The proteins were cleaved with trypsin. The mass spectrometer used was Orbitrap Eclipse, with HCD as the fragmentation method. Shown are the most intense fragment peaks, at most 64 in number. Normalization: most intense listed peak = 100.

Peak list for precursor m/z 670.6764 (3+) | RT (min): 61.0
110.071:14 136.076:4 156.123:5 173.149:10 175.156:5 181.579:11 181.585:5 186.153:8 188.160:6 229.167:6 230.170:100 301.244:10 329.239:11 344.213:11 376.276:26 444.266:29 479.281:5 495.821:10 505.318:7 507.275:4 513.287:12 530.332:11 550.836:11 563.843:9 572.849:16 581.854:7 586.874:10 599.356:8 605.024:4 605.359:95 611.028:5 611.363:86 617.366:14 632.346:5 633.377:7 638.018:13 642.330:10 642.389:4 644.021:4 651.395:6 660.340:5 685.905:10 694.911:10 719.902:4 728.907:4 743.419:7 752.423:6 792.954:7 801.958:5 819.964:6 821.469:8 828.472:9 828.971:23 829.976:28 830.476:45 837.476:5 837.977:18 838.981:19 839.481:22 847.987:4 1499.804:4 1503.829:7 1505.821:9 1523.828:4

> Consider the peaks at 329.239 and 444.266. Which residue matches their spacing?
Observed 115.027, residue mass 115.027, matched to aspartate (D).

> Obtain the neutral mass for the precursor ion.
2009.007 Da, calculated as (m/z − 1.00728) × 3.

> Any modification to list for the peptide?
Yes, this peptide has a TMT 6/10/11-plex tag on the N-terminus, phosphorylation on S3, phosphorylation on S6, a TMT 6/10/11-plex tag on K7 and a TMT 6/10/11-plex tag on K10.

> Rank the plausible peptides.
[TMT6plex]-VDS[Phospho]EIS[Phospho]K[TMT6plex]QEK[TMT6plex]
P(correct): 0.99

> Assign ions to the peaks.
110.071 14 unassigned
136.076 4 unassigned
156.123 5 unassigned
173.149 10 unassigned
175.156 5 unassigned
181.579 11 unassigned
181.585 5 unassigned
186.153 8 unassigned
188.160 6 unassigned
229.167 6 unassigned
230.170 100 cleaved tag
301.244 10 a1
329.239 11 b1
344.213 11 unassigned
376.276 26 y1
444.266 29 b2
479.281 5 unassigned
495.821 10 y4(2+)
505.318 7 y2
507.275 4 unassigned
513.287 12 b3-H3PO4
530.332 11 y5-H3PO4(2+)
550.836 11 unassigned
563.843 9 unassigned
572.849 16 unassigned
581.854 7 unassigned
586.874 10 y6-H3PO4(2+)
599.356 8 unassigned
605.024 4 unassigned
605.359 95 unassigned
611.028 5 unassigned
611.363 86 unassigned
617.366 14 unassigned
632.346 5 unassigned
633.377 7 y3
638.018 13 prec-H3PO4(3+)
642.330 10 b4-H3PO4
642.389 4 unassigned
644.021 4 unassigned
651.395 6 y7-H3PO4(2+)
660.340 5 unassigned
685.905 10 unassigned
694.911 10 unassigned
719.902 4 unassigned
728.907 4 unassigned
743.419 7 unassigned
752.423 6 unassigned
792.954 7 unassigned
801.958 5 unassigned
819.964 6 unassigned
821.469 8 unassigned
828.472 9 unassigned
828.971 23 unassigned
829.976 28 unassigned
830.476 45 unassigned
837.476 5 unassigned
837.977 18 unassigned
838.981 19 unassigned
839.481 22 unassigned
847.987 4 unassigned
1499.804 4 unassigned
1503.829 7 unassigned
1505.821 9 unassigned
1523.828 4 unassigned